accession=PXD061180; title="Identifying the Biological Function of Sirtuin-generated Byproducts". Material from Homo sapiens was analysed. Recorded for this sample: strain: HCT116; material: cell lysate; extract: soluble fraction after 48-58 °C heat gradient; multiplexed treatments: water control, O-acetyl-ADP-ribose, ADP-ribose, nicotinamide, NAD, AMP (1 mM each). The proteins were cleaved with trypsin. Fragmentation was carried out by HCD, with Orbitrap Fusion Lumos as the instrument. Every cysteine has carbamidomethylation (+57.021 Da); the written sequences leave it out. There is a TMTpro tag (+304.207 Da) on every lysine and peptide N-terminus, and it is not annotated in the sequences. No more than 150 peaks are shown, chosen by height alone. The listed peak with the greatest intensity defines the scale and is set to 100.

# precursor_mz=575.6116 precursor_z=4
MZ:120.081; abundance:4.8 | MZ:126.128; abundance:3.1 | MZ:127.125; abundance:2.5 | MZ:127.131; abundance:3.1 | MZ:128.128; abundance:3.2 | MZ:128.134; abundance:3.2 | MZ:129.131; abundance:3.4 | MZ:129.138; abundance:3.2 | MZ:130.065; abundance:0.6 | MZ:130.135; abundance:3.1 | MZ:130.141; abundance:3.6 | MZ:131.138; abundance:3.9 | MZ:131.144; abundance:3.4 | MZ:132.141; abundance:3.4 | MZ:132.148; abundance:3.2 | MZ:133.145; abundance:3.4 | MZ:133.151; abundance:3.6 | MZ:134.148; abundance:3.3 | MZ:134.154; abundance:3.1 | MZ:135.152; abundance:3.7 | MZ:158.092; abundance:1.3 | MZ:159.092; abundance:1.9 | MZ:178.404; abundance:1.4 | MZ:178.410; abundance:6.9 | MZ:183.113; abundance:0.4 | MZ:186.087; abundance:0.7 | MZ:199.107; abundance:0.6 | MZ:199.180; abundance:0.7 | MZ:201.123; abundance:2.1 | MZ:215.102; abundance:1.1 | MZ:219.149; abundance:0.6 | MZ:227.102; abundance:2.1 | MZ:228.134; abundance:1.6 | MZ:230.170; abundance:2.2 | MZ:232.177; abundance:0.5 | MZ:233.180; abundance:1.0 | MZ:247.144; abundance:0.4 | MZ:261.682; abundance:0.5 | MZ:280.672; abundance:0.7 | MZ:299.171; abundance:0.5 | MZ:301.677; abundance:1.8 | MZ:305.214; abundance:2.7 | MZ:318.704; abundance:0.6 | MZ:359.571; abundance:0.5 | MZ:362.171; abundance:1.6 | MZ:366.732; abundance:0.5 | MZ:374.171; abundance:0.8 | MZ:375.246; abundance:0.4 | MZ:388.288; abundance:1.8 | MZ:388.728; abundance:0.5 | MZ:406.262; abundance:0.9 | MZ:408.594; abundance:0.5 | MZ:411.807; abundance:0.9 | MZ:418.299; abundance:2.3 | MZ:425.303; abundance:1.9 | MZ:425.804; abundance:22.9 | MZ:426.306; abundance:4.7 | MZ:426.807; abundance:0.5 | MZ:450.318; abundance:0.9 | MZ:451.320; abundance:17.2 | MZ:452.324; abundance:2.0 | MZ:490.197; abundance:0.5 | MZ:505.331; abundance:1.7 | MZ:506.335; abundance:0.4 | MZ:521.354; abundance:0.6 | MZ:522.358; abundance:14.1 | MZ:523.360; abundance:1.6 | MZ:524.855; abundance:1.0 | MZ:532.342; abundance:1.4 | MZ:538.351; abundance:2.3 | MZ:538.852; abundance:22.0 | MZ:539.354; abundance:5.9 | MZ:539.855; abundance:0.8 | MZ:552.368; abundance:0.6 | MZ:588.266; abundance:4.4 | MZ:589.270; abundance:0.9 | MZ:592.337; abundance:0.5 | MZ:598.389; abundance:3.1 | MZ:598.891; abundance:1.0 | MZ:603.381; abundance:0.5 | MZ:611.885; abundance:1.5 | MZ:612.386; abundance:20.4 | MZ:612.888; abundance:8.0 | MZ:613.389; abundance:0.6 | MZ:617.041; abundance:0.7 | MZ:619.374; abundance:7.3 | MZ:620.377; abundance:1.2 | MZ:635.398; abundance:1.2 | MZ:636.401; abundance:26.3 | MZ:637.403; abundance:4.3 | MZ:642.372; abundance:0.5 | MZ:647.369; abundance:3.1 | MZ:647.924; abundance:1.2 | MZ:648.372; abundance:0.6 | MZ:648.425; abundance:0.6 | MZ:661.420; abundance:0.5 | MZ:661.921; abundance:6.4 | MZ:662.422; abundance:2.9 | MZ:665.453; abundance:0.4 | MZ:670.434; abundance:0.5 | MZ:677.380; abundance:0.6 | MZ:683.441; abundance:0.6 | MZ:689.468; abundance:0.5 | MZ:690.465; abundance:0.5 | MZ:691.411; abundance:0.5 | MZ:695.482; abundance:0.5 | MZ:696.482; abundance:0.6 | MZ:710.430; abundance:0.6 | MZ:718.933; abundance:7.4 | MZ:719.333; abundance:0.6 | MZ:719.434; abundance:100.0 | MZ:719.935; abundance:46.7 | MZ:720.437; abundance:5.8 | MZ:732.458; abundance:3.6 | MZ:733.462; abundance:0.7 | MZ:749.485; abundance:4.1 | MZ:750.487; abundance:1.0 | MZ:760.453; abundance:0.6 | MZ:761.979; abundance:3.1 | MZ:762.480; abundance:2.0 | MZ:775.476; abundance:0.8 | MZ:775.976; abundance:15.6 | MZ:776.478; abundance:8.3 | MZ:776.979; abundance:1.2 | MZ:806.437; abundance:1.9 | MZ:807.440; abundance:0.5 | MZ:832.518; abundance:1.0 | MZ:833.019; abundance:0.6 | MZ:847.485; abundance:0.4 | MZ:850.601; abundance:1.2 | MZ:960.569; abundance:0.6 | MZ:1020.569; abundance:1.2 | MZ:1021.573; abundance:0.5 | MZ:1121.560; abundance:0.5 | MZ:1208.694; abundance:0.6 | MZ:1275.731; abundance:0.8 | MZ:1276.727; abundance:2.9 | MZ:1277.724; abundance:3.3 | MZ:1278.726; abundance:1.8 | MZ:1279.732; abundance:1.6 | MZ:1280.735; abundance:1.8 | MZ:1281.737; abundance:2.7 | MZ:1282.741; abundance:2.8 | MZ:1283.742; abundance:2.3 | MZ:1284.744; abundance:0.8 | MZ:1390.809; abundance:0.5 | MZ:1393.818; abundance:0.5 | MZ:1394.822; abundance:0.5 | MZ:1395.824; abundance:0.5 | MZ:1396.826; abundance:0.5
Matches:
#1 LKPEFVDIINAK [99%]
Modified residues: only the fixed ones
Molecular formula: C89[13C]21H182N18[15N]6O27
Precursor mass error: +1.7 ppm
Explained intensity: 82%
Bonds covered: 10 of 11
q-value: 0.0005
From protein: Triosephosphate isomerase (TPI1, P60174)
Residues: 237-248
Protein's organism: Homo sapiens
Fragment matches:
  120.081 immonium F
  126.128 reporter
  127.125 reporter
  127.131 reporter
  128.128 reporter
  128.134 reporter
  129.131 reporter
  129.138 reporter
  130.135 reporter
  130.141 reporter
  131.138 reporter
  131.144 reporter
  132.141 reporter
  132.148 reporter
  133.145 reporter
  133.151 reporter
  134.148 reporter
  134.154 reporter
  135.152 reporter
  158.092 internal-NA-28
  186.087 internal-NA
  199.107 internal-PE-28
  215.102 internal-VD
  219.149 internal-FV-28
  227.102 internal-PE
  228.134 internal-IN
  247.144 internal-FV
  261.682 y2^2
  299.171 internal-INA
  305.214 cleaved tag
  318.704 y3^2
  362.171 internal-FVD
  366.732 y4-17^2
  374.171 internal-PEF
  375.246 y4^2
  418.299 b1
  425.804 b2^2
  426.306 b2^2 iso1
  426.807 b2^2 iso2
  451.320 y1
  452.324 y1 iso1
  505.331 y2-17
  506.335 y2-17 iso1
  522.358 y2
  523.360 y2 iso1
  538.852 b4^2
  539.354 b4^2 iso1
  539.855 b4^2 iso2
  588.266 internal-PEFVD
  589.270 internal-PEFVD iso1
  603.381 b5-18^2
  612.386 b5^2
  612.888 b5^2 iso1
  613.389 b5^2 iso2
  619.374 y3-17
  620.377 y3-17 iso1
  636.401 y3
  637.403 y3 iso1
  661.921 b6^2
  662.422 b6^2 iso1
  710.430 b7-18^2
  719.434 b7^2
  719.935 b7^2 iso1
  720.437 b7^2 iso2
  732.458 y4-17
  733.462 y4-17 iso1
  749.485 y4
  750.487 y4 iso1
  775.976 b8^2
  776.478 b8^2 iso1
  776.979 b8^2 iso2
  832.518 b9^2
  833.019 b9^2 iso1
  850.601 b2
  960.569 y6-17